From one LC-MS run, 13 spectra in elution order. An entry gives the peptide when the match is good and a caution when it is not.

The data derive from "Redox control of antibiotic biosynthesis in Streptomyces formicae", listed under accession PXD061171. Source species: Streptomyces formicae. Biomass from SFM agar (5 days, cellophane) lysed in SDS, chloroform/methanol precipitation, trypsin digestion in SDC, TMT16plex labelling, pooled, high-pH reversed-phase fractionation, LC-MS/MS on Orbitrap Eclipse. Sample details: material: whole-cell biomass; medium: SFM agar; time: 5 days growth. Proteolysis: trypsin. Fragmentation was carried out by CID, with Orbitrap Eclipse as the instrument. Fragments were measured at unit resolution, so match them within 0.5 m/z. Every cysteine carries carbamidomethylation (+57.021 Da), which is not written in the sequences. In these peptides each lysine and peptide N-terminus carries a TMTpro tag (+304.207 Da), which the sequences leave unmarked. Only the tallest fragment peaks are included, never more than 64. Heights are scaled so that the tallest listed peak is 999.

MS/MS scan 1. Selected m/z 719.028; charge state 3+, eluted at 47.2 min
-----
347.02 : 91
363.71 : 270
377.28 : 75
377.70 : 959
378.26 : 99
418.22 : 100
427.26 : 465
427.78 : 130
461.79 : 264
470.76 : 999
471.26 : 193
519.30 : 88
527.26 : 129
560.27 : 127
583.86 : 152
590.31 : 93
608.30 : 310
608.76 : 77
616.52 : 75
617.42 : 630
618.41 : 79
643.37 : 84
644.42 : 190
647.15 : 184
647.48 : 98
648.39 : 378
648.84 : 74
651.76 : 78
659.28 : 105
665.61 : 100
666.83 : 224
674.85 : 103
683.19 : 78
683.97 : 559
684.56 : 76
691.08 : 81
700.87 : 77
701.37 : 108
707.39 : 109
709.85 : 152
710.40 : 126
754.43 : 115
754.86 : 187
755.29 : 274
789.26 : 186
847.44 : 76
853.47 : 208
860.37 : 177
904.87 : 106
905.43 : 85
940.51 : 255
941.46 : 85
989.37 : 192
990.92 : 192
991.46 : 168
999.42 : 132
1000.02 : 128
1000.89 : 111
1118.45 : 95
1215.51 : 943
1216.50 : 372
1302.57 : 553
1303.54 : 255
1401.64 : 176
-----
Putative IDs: {"LAAGHVSPEEAAAGQDGDR": "99%"}
Interpreted peaks: y3 347.02 | b5 2+ 377.70 | b1 418.22 | b6 2+ 427.26 | b7 2+ 470.76 | b8 2+ 519.30 | b9 2+ 583.86 | y5 590.31 | y12 2+ 608.30 | b4 617.42 | b4 isotope 618.41 | y6 647.15 | b10 2+ 648.39 | y13 2+ 651.76 | b11-H2O 2+ 674.85 | b11 2+ 683.97 | y14 2+ 701.37 | b12-H2O 2+ 710.40 | b5 754.43 | b13 2+ 755.29 | y8 789.26 | b15 2+ 847.44 | b6 853.47 | y9 860.37 | b16 2+ 904.87 | b7 940.51 | b7 isotope 941.46 | y10 989.37 | b18 2+ 990.92 | y11 1118.45 | y12 1215.51 | y12 isotope 1216.50 | y13 1302.57 | y13 isotope 1303.54 | y14 1401.64

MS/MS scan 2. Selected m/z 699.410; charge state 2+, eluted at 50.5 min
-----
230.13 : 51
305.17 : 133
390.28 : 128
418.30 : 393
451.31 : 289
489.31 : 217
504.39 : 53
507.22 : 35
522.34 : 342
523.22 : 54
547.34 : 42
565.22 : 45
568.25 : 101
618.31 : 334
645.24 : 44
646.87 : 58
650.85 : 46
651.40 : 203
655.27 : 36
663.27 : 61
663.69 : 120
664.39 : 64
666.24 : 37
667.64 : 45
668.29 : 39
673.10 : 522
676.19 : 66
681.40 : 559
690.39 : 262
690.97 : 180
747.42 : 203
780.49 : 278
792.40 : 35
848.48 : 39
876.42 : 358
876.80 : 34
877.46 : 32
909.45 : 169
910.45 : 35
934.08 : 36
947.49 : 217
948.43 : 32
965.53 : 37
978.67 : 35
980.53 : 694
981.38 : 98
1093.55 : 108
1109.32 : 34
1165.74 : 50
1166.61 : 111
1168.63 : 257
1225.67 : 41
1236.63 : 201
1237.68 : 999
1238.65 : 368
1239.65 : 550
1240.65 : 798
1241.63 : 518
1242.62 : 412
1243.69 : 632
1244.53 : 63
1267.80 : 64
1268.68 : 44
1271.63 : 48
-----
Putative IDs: {"LAEEEAK": "99%"}
Interpreted peaks: a1 390.28 | b1 418.30 | y1 451.31 | b2 489.31 | y2-H2O 504.39 | y2 522.34 | y2 isotope 523.22 | b3 618.31 | y3 651.40 | precursor-H2O 2+ 690.39 | b4 747.42 | y4 780.49 | a5 848.48 | b5 876.42 | y5 909.45 | y5 isotope 910.45 | b6 947.49 | b6 isotope 948.43 | y6 980.53 | y6 isotope 981.38

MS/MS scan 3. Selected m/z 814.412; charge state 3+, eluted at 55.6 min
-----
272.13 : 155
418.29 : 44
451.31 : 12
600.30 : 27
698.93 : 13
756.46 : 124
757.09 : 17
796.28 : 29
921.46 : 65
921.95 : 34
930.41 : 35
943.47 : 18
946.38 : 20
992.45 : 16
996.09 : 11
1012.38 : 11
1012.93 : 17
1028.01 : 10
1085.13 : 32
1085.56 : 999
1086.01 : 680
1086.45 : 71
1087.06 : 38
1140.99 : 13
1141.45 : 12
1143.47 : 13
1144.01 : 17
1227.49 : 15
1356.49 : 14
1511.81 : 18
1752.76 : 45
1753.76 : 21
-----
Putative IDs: {"LPAVEEARPEDGSADAAADPR": "90%"}
Interpreted peaks: y2 272.13 | b1 418.29 | y6 600.30 | b11 2+ 756.46 | b15 2+ 921.46 | y10 930.41 | b19 2+ 1085.56 | b11 1511.81

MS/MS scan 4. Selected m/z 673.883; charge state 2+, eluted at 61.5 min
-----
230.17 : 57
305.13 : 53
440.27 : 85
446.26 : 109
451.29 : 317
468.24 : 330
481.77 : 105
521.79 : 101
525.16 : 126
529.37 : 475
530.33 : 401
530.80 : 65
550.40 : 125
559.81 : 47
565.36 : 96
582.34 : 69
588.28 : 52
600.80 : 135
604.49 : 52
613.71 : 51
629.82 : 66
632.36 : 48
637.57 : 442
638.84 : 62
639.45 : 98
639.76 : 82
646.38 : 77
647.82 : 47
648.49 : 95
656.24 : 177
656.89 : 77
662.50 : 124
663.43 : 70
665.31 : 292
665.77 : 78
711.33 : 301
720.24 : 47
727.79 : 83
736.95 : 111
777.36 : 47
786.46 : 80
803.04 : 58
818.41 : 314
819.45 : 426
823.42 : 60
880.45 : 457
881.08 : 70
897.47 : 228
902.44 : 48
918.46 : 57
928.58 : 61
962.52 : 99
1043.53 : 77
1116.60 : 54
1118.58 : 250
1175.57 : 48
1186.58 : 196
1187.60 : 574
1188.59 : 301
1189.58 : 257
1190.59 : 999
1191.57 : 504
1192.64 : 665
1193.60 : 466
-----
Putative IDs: {"DALVDVPTGR": "40%", "SM(ox)ATANK": "10%", "anything else": "50%"}
More than one sequence is compatible with the scan.
Interpreted peaks under the best match: y5 529.37 | b3 604.49 | b5 818.41

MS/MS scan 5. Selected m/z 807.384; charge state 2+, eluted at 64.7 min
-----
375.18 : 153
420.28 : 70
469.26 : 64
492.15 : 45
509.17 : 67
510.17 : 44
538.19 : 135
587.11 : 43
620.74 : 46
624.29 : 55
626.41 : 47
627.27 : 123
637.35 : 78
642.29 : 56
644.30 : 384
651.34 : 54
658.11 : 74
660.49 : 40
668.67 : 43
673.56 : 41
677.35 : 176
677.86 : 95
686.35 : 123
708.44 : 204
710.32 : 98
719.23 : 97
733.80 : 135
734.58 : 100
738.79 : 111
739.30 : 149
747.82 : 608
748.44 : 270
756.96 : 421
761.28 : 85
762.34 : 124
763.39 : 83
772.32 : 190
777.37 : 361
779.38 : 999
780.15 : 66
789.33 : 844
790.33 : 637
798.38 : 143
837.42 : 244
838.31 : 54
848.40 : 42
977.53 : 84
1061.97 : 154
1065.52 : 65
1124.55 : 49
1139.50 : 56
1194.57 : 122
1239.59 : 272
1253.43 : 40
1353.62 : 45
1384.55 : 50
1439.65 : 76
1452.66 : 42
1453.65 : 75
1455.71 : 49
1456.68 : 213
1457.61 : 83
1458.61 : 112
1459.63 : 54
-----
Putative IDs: {"DELDAEFDAER": "99%"}
Interpreted peaks: y3 375.18 | b1 420.28 | y5 637.35 | b3-H2O 644.30 | b4 777.37 | precursor-H2O 2+ 798.38 | y7 837.42 | y7 isotope 838.31 | b5 848.40 | b6 977.53 | y9 1065.52 | b7 1124.55 | y10 1194.57 | b8 1239.59 | b10 1439.65

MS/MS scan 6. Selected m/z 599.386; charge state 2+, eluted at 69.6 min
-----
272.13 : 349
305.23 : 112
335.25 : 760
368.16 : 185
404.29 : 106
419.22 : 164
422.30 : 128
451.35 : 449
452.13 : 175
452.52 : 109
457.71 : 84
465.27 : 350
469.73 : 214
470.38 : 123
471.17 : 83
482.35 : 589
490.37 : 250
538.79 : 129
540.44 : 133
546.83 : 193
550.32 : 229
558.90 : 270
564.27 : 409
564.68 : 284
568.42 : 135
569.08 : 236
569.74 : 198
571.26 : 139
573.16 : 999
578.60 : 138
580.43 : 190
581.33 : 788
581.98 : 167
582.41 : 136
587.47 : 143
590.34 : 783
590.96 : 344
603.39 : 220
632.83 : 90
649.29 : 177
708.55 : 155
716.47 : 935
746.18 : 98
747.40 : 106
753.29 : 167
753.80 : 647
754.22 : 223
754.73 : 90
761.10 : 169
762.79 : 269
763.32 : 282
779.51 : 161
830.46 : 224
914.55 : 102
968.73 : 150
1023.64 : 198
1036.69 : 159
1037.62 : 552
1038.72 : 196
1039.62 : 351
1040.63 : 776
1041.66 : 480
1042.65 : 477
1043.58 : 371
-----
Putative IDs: {"NAIIPPIR": "99%"}
Interpreted peaks: y3-NH3 368.16 | b1 419.22 | y4 482.35 | b2 490.37 | precursor-H2O 2+ 590.34 | b3 603.39 | y6 708.55 | b4 716.47 | y7 779.51 | b7 1023.64

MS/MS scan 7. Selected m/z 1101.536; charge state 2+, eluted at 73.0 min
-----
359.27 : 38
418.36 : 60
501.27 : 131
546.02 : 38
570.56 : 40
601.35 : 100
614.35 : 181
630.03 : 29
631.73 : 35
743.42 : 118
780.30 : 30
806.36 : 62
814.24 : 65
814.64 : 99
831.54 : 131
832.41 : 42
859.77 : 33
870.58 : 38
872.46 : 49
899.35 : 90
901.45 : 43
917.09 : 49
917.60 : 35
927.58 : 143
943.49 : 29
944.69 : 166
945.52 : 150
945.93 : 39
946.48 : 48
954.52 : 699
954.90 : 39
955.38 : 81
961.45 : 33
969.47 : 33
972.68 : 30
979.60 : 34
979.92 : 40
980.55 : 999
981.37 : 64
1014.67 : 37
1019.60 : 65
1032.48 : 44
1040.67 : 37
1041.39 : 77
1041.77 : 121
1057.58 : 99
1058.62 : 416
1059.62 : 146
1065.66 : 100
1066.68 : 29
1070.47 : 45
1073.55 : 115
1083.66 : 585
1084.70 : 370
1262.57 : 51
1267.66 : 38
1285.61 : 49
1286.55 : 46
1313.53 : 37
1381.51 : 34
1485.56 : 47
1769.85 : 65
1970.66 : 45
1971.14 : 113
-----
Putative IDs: {"QTTGETTFDVTSPWDGR": "90%"}
Interpreted peaks: y8-H2O 899.35 | y8 917.60 | y9 1032.48 | y11-H2O 1262.57 | b9-H2O 1267.66 | b9 1285.61 | b9 isotope 1286.55 | y12 1381.51 | b11 1485.56 | y16 1769.85 | b15 1971.14

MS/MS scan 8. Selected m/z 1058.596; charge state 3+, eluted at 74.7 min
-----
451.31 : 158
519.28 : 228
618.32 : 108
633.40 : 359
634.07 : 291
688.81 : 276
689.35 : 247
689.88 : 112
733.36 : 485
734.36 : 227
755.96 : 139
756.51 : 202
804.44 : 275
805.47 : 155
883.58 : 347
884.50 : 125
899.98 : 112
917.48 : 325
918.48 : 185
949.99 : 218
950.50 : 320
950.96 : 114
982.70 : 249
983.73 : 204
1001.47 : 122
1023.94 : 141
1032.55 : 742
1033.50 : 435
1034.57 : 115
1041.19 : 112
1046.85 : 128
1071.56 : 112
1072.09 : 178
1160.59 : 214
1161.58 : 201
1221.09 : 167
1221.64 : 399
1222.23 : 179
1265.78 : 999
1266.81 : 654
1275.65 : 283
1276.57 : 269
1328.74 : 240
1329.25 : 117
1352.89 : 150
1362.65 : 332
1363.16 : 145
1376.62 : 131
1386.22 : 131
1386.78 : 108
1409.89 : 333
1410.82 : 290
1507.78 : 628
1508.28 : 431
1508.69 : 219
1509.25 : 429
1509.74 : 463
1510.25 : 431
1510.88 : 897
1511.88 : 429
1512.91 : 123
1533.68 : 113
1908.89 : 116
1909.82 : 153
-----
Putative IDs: {"VDVDALDGADTSSITGSPSVVKK": "99%"}
Interpreted peaks: y1 451.31 | b2 519.28 | b3 618.32 | y6 2+ 633.40 | b11 2+ 688.81 | b4 733.36 | b4 isotope 734.36 | y9 2+ 755.96 | b5 804.44 | b5 isotope 805.47 | y2 883.58 | y2 isotope 884.50 | y12 2+ 899.98 | b6 917.48 | b6 isotope 918.48 | y13 2+ 950.50 | y3 982.70 | b7 1032.55 | b7 isotope 1033.50 | b19 2+ 1046.85 | y16 2+ 1072.09 | b9 1160.59 | y19 2+ 1221.64 | y6 1265.78 | y6 isotope 1266.81 | b10 1275.65 | b10 isotope 1276.57 | y21 2+ 1328.74 | y7 1352.89 | b22 2+ 1362.65 | b11 1376.62 | y22 2+ 1386.22 | y8 1409.89 | y8 isotope 1410.82 | y9 1510.88 | y9 isotope 1511.88 | b17 1908.89 | b17 isotope 1909.82

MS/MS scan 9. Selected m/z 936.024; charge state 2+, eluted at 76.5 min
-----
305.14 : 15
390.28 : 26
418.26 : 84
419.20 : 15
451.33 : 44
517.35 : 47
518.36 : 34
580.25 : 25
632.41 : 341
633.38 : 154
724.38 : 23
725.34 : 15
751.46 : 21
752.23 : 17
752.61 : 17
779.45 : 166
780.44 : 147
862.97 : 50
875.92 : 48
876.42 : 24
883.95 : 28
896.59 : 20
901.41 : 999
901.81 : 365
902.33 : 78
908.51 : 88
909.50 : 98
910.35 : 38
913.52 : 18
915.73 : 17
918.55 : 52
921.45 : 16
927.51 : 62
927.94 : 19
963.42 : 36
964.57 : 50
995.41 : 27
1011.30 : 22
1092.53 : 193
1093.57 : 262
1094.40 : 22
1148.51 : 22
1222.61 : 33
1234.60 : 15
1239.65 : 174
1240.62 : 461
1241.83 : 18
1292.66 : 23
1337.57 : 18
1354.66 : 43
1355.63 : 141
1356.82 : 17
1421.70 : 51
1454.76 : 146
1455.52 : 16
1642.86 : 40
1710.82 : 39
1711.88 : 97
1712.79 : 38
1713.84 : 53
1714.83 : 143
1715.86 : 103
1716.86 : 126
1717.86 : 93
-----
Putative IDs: {"LVDFPSPSGSEK": "99%"}
Interpreted peaks: a1 390.28 | b1 418.26 | b1 isotope 419.20 | y1 451.33 | b2 517.35 | y2 580.25 | b3 632.41 | b3 isotope 633.38 | y4 724.38 | a4 751.46 | b4 779.45 | b5 876.42 | y6 908.51 | b6 963.42 | y7 995.41 | y8 1092.53 | y9-NH3 1222.61 | y9 1239.65 | y10 1354.66

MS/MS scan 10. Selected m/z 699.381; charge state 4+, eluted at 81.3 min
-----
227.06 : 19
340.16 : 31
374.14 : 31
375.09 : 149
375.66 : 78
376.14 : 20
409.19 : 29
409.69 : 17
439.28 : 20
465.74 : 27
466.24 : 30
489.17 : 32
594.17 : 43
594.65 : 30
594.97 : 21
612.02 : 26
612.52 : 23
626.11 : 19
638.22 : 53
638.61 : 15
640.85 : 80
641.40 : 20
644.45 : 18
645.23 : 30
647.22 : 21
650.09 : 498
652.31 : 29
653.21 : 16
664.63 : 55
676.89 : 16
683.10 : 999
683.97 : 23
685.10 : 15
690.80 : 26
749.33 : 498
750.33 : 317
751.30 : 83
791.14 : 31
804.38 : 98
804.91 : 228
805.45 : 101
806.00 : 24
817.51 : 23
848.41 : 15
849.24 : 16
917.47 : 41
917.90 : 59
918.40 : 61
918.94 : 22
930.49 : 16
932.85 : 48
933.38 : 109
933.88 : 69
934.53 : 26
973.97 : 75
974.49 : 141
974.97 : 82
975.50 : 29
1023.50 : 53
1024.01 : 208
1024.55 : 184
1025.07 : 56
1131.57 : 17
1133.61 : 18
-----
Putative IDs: {"GAALEALPATAHTVPELVPYDAGAR": "90%"}
Interpreted peaks: y4 374.14 | y7 2+ 375.09 | y5 489.17 | y6 652.31 | y6 isotope 653.21 | y7 749.33 | b14 2+ 804.91 | b6 817.51 | b16 2+ 917.47 | y18 2+ 933.38 | b17 2+ 974.49 | b18 2+ 1024.01

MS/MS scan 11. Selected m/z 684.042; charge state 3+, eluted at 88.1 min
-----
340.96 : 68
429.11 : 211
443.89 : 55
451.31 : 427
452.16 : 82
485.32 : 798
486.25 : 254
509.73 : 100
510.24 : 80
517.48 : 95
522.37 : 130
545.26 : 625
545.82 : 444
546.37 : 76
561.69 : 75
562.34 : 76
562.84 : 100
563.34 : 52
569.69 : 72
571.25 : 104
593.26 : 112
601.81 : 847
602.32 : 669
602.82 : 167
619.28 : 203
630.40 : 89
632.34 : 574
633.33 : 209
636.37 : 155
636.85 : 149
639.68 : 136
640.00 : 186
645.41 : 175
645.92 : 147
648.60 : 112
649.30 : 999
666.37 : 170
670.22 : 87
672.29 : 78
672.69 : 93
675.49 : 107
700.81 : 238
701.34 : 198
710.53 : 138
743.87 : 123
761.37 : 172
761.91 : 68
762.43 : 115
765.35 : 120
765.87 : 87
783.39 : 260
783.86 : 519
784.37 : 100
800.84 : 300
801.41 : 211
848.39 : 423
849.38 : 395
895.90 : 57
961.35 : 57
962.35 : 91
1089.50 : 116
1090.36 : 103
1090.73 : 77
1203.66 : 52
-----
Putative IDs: {"LVLDGTDAISEFPVNR": "90%"}
Interpreted peaks: y4 485.32 | y4 isotope 486.25 | b2 517.48 | b8 2+ 545.26 | b9 2+ 601.81 | b3 630.40 | y5 632.34 | y5 isotope 633.33 | b10-H2O 2+ 636.37 | b10 2+ 645.41 | y6 761.37 | b12 2+ 783.86 | y7 848.39 | y8 961.35 | b8 1089.50

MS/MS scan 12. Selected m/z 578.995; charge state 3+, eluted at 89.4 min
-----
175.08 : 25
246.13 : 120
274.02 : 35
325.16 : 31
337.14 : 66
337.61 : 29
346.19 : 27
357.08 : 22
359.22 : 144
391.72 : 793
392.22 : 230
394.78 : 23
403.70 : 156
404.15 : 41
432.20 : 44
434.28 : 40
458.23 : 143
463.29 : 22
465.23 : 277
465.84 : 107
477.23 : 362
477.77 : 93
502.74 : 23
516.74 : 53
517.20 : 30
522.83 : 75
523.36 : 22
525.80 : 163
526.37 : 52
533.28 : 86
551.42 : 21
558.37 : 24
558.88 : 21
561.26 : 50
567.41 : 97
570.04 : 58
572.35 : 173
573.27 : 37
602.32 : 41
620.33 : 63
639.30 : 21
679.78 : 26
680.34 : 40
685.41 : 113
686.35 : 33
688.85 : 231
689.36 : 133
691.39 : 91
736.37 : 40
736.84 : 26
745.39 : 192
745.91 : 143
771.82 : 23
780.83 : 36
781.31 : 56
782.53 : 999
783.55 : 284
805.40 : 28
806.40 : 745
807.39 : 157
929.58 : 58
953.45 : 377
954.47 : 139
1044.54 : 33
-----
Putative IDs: {"EVSADFPINVLAR": "99%"}
Interpreted peaks: y1 175.08 | y2 246.13 | y3 359.22 | y7 2+ 391.72 | b5 2+ 403.70 | b1 434.28 | y4 458.23 | y8 2+ 465.23 | b6 2+ 477.23 | b7-H2O 2+ 516.74 | y9 2+ 522.83 | b7 2+ 525.80 | b2 533.28 | y10 2+ 558.37 | y5 572.35 | y5 isotope 573.27 | b3 620.33 | b9 2+ 639.30 | y6 685.41 | y6 isotope 686.35 | b10 2+ 688.85 | b4 691.39 | b11-H2O 2+ 736.37 | b11 2+ 745.39 | y7 782.53 | y7 isotope 783.55 | b5 806.40 | b5 isotope 807.39 | y8 929.58 | b6 953.45 | b6 isotope 954.47 | y9 1044.54

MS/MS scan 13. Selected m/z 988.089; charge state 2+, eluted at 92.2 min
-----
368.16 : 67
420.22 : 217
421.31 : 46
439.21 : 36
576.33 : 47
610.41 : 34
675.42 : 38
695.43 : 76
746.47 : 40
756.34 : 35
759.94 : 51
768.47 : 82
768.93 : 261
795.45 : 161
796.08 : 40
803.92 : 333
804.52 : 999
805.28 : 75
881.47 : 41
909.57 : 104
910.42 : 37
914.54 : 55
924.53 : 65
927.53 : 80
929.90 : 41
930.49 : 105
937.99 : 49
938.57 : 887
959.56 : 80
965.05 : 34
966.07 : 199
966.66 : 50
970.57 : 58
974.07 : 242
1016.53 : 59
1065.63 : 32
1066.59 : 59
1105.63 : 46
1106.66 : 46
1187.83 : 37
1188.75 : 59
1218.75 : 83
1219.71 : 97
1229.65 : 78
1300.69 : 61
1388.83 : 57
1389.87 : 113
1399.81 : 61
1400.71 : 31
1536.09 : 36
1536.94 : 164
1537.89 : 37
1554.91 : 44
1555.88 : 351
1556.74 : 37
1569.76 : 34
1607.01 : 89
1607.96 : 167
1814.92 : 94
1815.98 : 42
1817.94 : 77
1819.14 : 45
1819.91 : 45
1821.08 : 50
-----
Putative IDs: {"TAVVAGGVGSVLPVFAAR": "90%"}
Interpreted peaks: b3 576.33 | b4 675.42 | b5 746.47 | y7-NH3 756.34 | y9 or b8 959.56 | y13 1229.65 | y14 1300.69 | y15 1399.81 | y15 isotope 1400.71 | y17 1569.76